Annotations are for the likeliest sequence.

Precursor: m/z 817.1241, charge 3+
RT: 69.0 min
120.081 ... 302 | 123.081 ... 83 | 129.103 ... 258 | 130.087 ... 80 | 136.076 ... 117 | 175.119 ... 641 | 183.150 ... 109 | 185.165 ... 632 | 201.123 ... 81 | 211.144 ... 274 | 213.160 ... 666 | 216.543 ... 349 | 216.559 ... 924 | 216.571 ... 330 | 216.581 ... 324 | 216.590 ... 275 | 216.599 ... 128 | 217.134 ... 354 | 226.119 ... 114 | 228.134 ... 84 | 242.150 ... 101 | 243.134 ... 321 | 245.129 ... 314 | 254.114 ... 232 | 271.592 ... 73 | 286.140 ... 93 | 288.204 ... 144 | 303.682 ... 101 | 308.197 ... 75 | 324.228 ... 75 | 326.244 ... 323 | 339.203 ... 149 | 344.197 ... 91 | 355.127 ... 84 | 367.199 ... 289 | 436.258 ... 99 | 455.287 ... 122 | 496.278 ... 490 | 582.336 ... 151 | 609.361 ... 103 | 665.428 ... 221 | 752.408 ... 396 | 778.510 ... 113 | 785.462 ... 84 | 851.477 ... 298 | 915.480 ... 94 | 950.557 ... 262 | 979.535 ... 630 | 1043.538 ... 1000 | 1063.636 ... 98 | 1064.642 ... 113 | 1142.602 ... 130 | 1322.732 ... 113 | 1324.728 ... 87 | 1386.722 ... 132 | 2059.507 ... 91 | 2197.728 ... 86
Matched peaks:
- y_1 +R, 175.119
- y_2 +I, 288.204
- y_4 +FF, 582.336
- y_7 +VSM(ox), 915.480
- y_9 +GA, 1043.538
- y_10 +V, 1142.602
- y_12 +PF, 1386.722
- b_2 +VI, 213.160
- b_3 +L, 326.244
- b_4 +E, 455.287
- b_6 +PL, 665.428
- b_7 +I, 778.510
- b_9 +GD, 950.557
- b_10 +L, 1063.636
- y_6-CH4SO, 752.408
- y_7-CH4SO, 851.477
- y_9-CH4SO, 979.535
- y_12-CH4SO, 1322.732
- a_2, 185.165
- int. VGA, 228.134
- int. IGD, 286.140
- int. PLI, 324.228
- int. PFV, 344.197
- int. PLIGD, 496.278
- int. PLIGDL, 609.361
- imm F, 120.081
- b_10 13C, 1064.642
Matches: {"VILEPLIGDLPFVGAVSM(ox)FFIR": 0.99}
Modifications: oxidation on M18; Precursor mass error: +0.6 ppm; Share of listed intensity explained: 56%; Cleavages seen: 13 of 21; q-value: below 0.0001; Source protein: Extended synaptotagmin-1 (ESYT1, Q9BSJ8); Protein positions: 245-266; Organism: Homo sapiens

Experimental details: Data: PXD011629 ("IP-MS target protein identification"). Recorded for this sample: material: SDS-PAGE gel band of immunoprecipitate; treatment: immunoprecipitation with monoclonal antibody; extract: antibody pull-down, in-gel digest. Protease: trypsin. The fragmentation method was HCD.